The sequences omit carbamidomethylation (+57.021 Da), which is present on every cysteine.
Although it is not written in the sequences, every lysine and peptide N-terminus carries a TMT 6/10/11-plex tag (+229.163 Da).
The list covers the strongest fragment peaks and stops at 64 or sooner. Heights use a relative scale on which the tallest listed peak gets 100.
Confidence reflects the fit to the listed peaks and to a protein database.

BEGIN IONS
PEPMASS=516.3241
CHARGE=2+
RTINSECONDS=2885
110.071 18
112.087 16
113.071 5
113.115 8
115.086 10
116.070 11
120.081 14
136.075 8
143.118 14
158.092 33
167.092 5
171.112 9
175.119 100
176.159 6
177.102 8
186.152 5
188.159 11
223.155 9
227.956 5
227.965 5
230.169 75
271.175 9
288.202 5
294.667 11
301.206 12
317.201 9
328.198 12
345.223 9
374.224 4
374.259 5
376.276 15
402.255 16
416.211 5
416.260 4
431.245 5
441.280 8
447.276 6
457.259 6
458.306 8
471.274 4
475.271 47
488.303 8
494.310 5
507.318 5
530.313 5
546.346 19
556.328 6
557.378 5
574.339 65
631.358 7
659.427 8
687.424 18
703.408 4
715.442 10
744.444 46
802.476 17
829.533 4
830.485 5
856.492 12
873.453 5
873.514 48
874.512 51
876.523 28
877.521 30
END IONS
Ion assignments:
- y1, 175.12
- y2, 288.20
- y3, 345.22
- y4, 458.31
- y5, 557.38
- y7, 715.44
- b1, 317.20
- b2, 374.22
- b3, 475.27
- b4, 574.34
- b5, 687.42
- b6, 744.44
- y1-NH3, 158.09
- y2-NH3, 271.18
- y3-NH3, 328.20
- y4-NH3, 441.28
- b3-H2O, 457.26
- b4-H2O, 556.33
- a3, 447.28
- a4, 546.35
- a5, 659.43
- precursor-H2O^2, 507.32
- int(IG-CO), 143.12
- int(IG), 171.11
- imm. R-NH3, 112.09
- cleaved tag, 230.17
Top candidate: SGTVIGIR (prob. 99%)
Modified residues: only the fixed ones
Formula: C42[13C]4H83N12[15N]O13
Intensity explained: 56%
From protein: Proteasome subunit alpha type-3 (Prosalpha7, Q9V5C6)
Organism: Drosophila melanogaster

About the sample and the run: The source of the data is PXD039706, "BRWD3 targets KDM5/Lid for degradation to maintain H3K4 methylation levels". The sample material stems from Drosophila melanogaster. Sample details: material: embryos; time: 18-24 h after egg laying; extract: anti-HA immunoprecipitation; mixed conditions: BRWD3-HA IP and Oregon-R control IP, 3 replicates each. enzyme=trypsin. Which instrument and fragmentation? Orbitrap Fusion and HCD.